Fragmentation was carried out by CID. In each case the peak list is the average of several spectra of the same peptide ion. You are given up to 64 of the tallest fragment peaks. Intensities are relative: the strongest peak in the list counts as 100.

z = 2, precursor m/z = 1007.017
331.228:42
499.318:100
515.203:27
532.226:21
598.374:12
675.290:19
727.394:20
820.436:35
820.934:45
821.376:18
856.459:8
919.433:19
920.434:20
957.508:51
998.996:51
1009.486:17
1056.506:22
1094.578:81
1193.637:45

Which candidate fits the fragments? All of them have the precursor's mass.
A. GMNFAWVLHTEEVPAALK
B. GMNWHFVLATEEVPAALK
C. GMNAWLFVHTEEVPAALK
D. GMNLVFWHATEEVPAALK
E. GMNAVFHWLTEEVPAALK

Choice C, GMNAWLFVHTEEVPAALK. Matched b and y ion counts: 8 for A, 6 for B, 11 for C, 6 for D and 7 for E.

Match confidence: almost certain, 99%
Assigned peaks:
y3+ +ALK	331.228
y5+ +PA	499.318
y6+ +V	598.374
y8+ +EE	856.459
y9+ +T	957.508
y10+ +H	1094.578
y11+ +V	1193.637
y13++ +LF	727.394
y14++ +W	820.436
b8+	919.433
b9+ +H	1056.506
y14++ isotope	820.934
b8+ isotope	920.434